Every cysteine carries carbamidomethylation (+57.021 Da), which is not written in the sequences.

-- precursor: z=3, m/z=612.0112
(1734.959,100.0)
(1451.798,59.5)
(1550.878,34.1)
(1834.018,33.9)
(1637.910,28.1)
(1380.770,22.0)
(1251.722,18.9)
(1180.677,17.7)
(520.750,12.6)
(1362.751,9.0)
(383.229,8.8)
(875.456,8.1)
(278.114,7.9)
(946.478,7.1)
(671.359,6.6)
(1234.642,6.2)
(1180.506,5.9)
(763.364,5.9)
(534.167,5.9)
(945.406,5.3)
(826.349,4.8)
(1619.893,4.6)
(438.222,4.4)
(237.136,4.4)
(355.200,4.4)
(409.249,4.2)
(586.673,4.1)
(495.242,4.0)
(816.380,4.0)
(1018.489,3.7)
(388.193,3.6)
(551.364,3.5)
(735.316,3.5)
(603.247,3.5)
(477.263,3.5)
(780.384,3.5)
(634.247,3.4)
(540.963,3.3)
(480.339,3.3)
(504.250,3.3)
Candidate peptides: {"VPSVAEAPQLRPAGTAAAK": "90%"}
Modified residues: none; Calculated monoisotopic mass: 1833.0108 Da; Precursor error: +0.5 ppm; Matched intensity: 71%; Backbone bonds with an ion: 7 of 18; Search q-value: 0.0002; Protein: KN motif and ankyrin repeat domain-containing protein 2 (KANK2, Q63ZY3); Location: 538-556
Peaks accounted for:
(1734.959,100.0) [y18]
(1451.798,59.5) [y15]
(1550.878,34.1) [y16]
(1834.018,33.9) [precursor]
(1637.910,28.1) [y17]
(1380.770,22.0) [y14]
(1251.722,18.9) [y13]
(1180.677,17.7) [y12]
(520.750,12.6) [none]
(1362.751,9.0) [y14-H2O]
(383.229,8.8) [b4]
(875.456,8.1) [none]
(278.114,7.9) [none]
(946.478,7.1) [none]
(671.359,6.6) [none]
(1234.642,6.2) [none]
(1180.506,5.9) [none]
(763.364,5.9) [none]
(534.167,5.9) [none]
(945.406,5.3) [none]
(826.349,4.8) [none]
(1619.893,4.6) [y17-H2O]
(438.222,4.4) [none]
(237.136,4.4) [none]
(355.200,4.4) [PSVA internal]
(409.249,4.2) [none]
(586.673,4.1) [none]
(495.242,4.0) [none]
(816.380,4.0) [none]
(1018.489,3.7) [none]
(388.193,3.6) [none]
(551.364,3.5) [none]
(735.316,3.5) [none]
(603.247,3.5) [none]
(477.263,3.5) [none]
(780.384,3.5) [none]
(634.247,3.4) [none]
(540.963,3.3) [none]
(480.339,3.3) [none]
(504.250,3.3) [none]

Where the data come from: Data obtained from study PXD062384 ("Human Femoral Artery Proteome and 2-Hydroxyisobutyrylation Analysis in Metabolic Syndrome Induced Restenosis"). The sample was sourced from Homo sapiens. The digest was prepared with trypsin. Instrument used: timsTOF Pro. Fragment m/z values are singly charged equivalents where a charge could be assigned, and as recorded otherwise.